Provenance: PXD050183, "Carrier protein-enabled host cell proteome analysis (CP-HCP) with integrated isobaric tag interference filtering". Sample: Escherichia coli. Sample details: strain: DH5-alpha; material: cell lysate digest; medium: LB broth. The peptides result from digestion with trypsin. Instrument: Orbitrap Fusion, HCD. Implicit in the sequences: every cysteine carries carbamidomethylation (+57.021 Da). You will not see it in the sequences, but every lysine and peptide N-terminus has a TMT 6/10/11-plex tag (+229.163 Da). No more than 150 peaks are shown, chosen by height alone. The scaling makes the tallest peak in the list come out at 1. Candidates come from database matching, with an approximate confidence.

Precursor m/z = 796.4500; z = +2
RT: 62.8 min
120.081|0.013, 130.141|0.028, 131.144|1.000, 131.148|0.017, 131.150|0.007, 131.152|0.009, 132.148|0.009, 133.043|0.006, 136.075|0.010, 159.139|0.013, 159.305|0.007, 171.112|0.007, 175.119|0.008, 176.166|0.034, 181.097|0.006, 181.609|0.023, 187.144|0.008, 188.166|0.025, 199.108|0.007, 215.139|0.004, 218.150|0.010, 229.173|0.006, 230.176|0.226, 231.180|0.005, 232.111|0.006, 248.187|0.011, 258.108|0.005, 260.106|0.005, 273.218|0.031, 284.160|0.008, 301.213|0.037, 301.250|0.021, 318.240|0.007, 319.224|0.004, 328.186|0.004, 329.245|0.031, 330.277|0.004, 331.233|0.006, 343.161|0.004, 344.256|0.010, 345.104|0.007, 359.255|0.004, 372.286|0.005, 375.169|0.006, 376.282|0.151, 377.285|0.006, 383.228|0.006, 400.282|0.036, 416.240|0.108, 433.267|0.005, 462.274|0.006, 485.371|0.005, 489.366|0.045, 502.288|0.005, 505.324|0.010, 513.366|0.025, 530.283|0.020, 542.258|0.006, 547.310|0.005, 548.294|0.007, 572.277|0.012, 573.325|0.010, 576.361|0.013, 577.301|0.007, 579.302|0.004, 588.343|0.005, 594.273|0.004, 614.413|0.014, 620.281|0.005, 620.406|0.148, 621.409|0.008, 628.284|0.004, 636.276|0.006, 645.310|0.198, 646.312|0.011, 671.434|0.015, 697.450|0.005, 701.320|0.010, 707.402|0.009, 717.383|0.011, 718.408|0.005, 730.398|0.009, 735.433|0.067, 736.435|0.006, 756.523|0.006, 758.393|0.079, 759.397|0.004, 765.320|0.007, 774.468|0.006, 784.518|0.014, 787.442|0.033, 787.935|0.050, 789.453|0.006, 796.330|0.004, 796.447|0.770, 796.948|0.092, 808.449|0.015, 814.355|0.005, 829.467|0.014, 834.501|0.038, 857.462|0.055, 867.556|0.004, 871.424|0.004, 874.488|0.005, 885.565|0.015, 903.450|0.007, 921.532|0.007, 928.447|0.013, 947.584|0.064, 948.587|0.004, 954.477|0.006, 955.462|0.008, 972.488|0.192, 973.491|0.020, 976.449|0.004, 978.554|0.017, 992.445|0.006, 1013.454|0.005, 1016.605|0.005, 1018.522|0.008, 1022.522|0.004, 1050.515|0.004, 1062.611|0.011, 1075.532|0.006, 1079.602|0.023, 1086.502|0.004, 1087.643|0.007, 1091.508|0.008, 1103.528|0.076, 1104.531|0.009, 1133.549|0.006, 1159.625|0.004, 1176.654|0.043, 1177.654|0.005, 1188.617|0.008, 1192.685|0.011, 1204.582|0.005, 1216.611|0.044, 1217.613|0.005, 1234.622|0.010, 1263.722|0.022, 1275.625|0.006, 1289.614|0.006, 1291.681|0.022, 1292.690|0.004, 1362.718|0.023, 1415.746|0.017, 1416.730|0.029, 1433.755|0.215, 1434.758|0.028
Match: ADNDLVDMIK
P(correct): 0.99
Mods: only the fixed ones
Elemental formula: C63[13C]8H120N14[15N]2O22S
Precursor mass error: +10.1 ppm
Share of listed intensity explained: 72%
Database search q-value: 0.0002
Observed mass: 1590.885 Da
Order not fixed by the main ion series: none
Explained peaks: 130.14 reporter ion, 131.14 reporter ion, 131.15 reporter ion, 131.15 reporter ion, 131.15 reporter ion, 273.22 a1+, 301.21 b1+, 328.19 internal DLV, 343.16 internal NDL, 345.10 internal DND, 359.26 y1-NH3+, 376.28 y1+, 377.29 y1+ isotope, 416.24 b2+, 489.37 y2+, 502.29 a3+, 530.28 b3+, 620.41 y3+, 621.41 y3+ isotope, 628.28 b4-NH3+, 645.31 b4+, 646.31 b4+ isotope, 718.41 y4-NH3+, 730.40 a5+, 735.43 y4+, 736.44 y4+ isotope, 758.39 b5+, 759.40 b5+ isotope, 787.44 parent-H2O++, 787.94 parent-NH3++, 796.45 parent++, 796.95 parent++ isotope, 829.47 a6+, 834.50 y5+, 857.46 b6+, 947.58 y6+, 948.59 y6+ isotope, 954.48 b7-H2O+, 955.46 b7-NH3+, 972.49 b7+, 973.49 b7+ isotope, 1062.61 y7+, 1075.53 a8+, 1086.50 b8-NH3+, 1103.53 b8+, 1104.53 b8+ isotope, 1159.63 y8-NH3+, 1176.65 y8+, 1177.65 y8+ isotope, 1188.62 a9+, 1216.61 b9+, 1217.61 b9+ isotope, 1291.68 y9+, 1292.69 y9+ isotope